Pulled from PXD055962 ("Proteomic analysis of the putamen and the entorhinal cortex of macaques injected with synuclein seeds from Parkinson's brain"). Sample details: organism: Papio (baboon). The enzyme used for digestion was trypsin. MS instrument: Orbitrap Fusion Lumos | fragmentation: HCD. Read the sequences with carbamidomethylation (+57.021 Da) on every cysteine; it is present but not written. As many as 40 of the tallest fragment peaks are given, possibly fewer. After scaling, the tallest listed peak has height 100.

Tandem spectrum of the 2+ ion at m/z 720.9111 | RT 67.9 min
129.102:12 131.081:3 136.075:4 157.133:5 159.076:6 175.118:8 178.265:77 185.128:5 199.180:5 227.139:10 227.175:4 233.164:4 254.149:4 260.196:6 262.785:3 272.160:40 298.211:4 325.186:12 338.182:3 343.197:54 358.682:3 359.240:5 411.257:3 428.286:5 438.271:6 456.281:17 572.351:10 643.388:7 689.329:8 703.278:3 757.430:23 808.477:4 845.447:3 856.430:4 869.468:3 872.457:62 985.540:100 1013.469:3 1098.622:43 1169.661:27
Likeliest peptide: SALAILDNANVLAR
Match probability: 99%
Lower-ranked matches: nothing close
Modifications: none
Monoisotopic mass: 1439.8096 Da
Backbone bonds with an ion: 10 of 13
Measured neutral mass: 1439.808 Da
Termini: one end was not made by the enzyme
Matched peaks: y9 at 985.540; y8 at 872.457; b4 at 343.197; y10 at 1098.622; b3 at 272.160; y11 at 1169.661; y7 at 757.430; b5 at 456.281; b4-H2O at 325.186; y5 at 572.351; y1 at 175.118; y6 at 643.388; b2 at 159.076; b5-H2O at 438.271; a5 at 428.286; y3 at 359.240; AL-CO internal at 157.133; AL internal at 185.128; IL-CO internal at 199.180; LAI internal at 298.211; b3-H2O at 254.149; IL internal at 227.175; a2 at 131.081; b9 at 869.468